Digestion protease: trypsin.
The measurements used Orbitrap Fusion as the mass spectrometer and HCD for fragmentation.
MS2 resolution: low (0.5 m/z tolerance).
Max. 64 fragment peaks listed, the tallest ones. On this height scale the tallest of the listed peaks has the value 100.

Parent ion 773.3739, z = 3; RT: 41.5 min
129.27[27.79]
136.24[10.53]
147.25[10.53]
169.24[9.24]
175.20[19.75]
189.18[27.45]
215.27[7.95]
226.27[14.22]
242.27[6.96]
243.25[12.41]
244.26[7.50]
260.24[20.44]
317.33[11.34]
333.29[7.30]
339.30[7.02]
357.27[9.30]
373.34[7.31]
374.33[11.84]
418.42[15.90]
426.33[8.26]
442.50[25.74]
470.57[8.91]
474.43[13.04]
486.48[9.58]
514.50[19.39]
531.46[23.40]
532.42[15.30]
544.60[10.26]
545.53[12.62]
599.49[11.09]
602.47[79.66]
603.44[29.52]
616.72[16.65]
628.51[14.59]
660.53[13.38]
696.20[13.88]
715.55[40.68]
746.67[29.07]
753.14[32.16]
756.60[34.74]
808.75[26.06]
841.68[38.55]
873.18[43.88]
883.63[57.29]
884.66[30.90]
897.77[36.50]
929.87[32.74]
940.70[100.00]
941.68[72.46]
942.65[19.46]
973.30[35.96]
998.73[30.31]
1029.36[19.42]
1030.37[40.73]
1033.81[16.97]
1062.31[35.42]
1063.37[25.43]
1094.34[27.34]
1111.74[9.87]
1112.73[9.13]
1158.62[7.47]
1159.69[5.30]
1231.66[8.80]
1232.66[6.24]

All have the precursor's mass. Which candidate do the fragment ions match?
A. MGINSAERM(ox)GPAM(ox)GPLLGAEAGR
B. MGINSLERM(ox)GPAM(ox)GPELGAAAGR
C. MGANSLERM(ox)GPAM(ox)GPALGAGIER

Candidate C, MGANSLERM(ox)GPAM(ox)GPALGAGIER. b and y ions that find a matching peak: 16 for A, 7 for B and 25 for C.

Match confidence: high
Identified fragments: 175.20 [y1], 189.18 [b2], 242.27 [b3-H2O], 260.24 [b3], 357.27 [b4-NH3], 374.33 [b4], 442.50 [y9^2+], 474.43 [y4], 544.60 [y11^2+], 545.53 [y5], 602.47 [y6], 603.44 [y6 isotope], 616.72 [b12^2+], 628.51 [y13^2+], 715.55 [y7], 808.75 [y16^2+], 873.18 [y17^2+], 883.63 [y9], 884.66 [y9 isotope], 929.87 [y18^2+], 940.70 [y10], 941.68 [y10 isotope], 973.30 [y19^2+], 1030.37 [y20^2+], 1094.34 [y22^2+], 1158.62 [y12], 1159.69 [y12 isotope], 1231.66 [b12], 1232.66 [b12 isotope]